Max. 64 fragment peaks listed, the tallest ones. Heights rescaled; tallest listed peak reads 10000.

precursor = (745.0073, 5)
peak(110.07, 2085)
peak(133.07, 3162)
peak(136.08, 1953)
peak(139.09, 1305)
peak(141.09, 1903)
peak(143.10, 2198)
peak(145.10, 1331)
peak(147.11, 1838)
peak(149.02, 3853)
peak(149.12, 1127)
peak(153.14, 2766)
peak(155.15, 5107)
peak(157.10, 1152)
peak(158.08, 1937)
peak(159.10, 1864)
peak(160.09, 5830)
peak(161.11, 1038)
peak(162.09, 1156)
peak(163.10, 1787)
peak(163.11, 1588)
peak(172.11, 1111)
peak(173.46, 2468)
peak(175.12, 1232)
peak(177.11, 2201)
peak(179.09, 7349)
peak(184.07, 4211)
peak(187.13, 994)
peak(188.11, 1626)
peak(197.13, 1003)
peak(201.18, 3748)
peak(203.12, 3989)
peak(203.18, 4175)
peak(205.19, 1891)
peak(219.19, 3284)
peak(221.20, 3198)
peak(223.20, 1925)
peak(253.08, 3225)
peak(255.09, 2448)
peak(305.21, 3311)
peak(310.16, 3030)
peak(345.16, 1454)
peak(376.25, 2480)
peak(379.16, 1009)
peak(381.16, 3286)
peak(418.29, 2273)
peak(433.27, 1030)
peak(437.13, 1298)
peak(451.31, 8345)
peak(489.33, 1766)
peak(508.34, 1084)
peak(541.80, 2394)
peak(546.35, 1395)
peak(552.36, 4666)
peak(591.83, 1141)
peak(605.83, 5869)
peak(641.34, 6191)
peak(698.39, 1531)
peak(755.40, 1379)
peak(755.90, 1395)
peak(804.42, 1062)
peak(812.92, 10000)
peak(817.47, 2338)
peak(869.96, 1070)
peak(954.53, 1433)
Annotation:
451.31,y1
552.36,y2
376.25,b1
489.33,b2
817.47,b5
954.53,b6
541.80,b7(2+)
605.83,b8(2+)
641.34,b9(2+)
755.40,b11(2+)
812.92,b12(2+)
110.07,Imm-H
755.90,b11(2+) isotope
Rank 1: [iTRAQ8plex]-ALQEAHQQALDDLQAEEDK[iTRAQ8plex]VNTLTK[iTRAQ8plex] (prob. 90%)
Molecular formula: C139[13C]21H266N43[15N]3O54
Intensity explained: 30%
Bond coverage: 11 of 24
Precursor neutral mass: 3720.000 Da
Residues whose order the peaks leave open: Q3-A5, L10-D11, L13-L23

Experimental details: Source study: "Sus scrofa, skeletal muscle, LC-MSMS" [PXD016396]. Organism of origin: Sus scrofa domesticus. Experimental condition: run type: fraction series; strain: Duroc x Landrace x Large White crossbred; material: longissimus dorsi skeletal muscle; multiplexed diets: control (1.31% lysine), lysine deficiency (0.83% lysine), lysine rescue, pooled reference; fraction: 10. Protein digestion was performed with trypsin. How were the spectra acquired? On Orbitrap Fusion, using HCD.